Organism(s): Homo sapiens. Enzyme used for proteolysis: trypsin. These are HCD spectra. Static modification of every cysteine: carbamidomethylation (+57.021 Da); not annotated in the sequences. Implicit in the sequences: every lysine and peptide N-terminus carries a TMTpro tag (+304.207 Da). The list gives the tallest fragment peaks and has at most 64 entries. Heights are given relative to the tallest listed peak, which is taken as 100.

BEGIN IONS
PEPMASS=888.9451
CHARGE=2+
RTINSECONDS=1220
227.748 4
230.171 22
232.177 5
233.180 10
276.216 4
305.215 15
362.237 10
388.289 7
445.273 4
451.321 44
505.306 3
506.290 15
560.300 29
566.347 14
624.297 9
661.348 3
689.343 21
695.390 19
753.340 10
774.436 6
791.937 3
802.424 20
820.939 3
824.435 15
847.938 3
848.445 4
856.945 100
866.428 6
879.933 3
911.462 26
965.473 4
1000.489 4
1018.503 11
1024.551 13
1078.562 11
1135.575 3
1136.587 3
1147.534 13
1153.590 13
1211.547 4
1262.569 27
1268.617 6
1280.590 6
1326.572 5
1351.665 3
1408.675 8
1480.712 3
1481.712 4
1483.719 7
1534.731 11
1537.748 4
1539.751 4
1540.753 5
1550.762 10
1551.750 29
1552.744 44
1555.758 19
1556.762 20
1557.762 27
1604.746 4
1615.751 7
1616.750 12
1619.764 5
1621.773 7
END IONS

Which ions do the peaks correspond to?
y1 +K = 451.321, y2 +D = 566.347, y3 +E = 695.390, y4 +E = 824.435, y5 +S = 911.462, y6 +L = 1024.551, y7 +E = 1153.590, y8 +D = 1268.617, b1 +G = 362.237, b3 +M[Oxidation]D = 624.297, b4 +E = 753.340, b5 +L = 866.428, b8 +SEE = 1211.547, b9 +D = 1326.572, y7-H2O = 1135.575, y9-CH4SO = 1351.665, b2-CH4SO = 445.273, b3-CH4SO = 560.300, b4-CH4SO = 689.343, b5-CH4SO = 802.424, b7-CH4SO = 1018.503, b9-CH4SO = 1262.569, parent-CH4SO 2+ = 856.945, parent-H2O 2+ = 879.933, whole tag = 305.215, y7-H2O 13C = 1136.587

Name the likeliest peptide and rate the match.
GM[Oxidation]DELSEEDK [99%]

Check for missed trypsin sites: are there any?
Zero.